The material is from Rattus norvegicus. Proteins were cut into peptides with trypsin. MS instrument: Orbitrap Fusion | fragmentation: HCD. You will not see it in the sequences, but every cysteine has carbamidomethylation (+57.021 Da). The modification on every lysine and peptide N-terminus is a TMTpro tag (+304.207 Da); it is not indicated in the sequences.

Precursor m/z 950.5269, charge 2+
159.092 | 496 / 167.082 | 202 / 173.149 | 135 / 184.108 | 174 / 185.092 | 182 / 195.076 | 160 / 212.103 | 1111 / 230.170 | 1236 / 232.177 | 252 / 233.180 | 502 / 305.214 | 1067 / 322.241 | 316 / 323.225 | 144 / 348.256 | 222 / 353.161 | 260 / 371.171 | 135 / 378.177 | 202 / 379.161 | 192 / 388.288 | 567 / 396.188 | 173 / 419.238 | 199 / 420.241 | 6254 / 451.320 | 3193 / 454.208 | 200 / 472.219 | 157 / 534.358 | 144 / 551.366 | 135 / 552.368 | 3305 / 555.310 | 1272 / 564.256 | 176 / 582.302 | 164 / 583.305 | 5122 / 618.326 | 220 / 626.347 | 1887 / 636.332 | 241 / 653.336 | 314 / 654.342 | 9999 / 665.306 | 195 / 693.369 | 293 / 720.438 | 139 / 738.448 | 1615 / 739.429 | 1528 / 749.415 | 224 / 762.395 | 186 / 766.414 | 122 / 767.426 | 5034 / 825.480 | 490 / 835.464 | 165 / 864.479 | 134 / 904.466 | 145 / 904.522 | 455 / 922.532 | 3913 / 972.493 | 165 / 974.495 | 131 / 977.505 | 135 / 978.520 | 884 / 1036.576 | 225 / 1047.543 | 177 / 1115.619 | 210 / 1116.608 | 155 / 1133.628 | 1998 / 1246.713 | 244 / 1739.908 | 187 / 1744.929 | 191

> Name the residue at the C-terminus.
K (lysine).

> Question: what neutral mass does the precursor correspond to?
Applying (m/z − 1.00728) × 2 yields 1899.039 Da.

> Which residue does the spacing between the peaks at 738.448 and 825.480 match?
The interval measures 87.032 and matches serine (S), residue mass 87.032.

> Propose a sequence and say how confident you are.
DYALPNPSWTK
Posterior probability: 99%

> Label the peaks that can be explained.
451.320: y1; 552.368: y2; 738.448: y3; 825.480: y4; 922.532: y5; 1036.576: y6; 1133.628: y7; 1246.713: y8; 420.241: b1; 583.305: b2; 654.342: b3; 767.426: b4; 864.479: b5; 978.520: b6; 534.358: y2-H2O; 720.438: y3-H2O; 904.522: y5-H2O; 1115.619: y7-H2O; 1116.608: y7-NH3; 636.332: b3-H2O; 749.415: b4-H2O; 555.310: a2; 626.347: a3; 739.429: a4; 167.082: int. PS-H2O; 184.108: int. PN-CO; 185.092: int. PS; 212.103: int. PN; 353.161: int. PSW-H2O; 371.171: int. PSW; 396.188: int. PNPS; 472.219: int. PSWT; 159.092: imm(W); 305.214: cleaved tag